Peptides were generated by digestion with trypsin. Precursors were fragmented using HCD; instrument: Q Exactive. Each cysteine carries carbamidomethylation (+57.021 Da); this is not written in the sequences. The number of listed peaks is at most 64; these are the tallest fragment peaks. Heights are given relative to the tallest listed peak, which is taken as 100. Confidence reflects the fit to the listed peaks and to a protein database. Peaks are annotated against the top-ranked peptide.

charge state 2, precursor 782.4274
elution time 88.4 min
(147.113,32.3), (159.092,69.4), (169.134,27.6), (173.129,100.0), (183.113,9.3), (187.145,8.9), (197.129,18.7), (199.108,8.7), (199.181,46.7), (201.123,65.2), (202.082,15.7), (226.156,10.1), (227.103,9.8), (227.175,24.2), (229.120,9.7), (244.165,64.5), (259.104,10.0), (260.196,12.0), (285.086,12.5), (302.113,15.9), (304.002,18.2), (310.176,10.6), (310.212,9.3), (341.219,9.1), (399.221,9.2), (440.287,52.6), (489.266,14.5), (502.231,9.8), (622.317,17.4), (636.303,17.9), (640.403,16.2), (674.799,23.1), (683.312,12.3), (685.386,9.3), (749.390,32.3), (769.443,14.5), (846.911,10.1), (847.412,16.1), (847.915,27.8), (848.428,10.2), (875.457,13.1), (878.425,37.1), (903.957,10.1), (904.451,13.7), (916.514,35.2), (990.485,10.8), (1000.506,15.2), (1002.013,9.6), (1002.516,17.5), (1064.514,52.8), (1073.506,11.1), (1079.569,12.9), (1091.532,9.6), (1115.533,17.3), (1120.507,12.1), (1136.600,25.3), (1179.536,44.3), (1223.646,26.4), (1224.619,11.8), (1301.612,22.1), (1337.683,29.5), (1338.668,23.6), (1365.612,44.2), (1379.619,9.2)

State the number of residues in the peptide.
Length: 14 residues.

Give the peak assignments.
147.113 y1 +K | 244.165 y2 +P | 440.287 y4 +PV | 640.403 y6 +SI | 769.443 y7 +E | 916.514 y8 +F | 1079.569 y9 +Y | 1136.600 y10 +G | 1337.683 y12 +NS | 227.175 b2 +LL | 341.219 b3 +N | 226.156 y2-18 | 199.181 a2 | 259.104 internal NSG | 310.212 internal IPV

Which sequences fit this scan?
LLNSGYFESIPVPK - confident, 99%

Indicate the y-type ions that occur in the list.
y1, y2, y4, y6, y7, y8, y9, y10 and y12.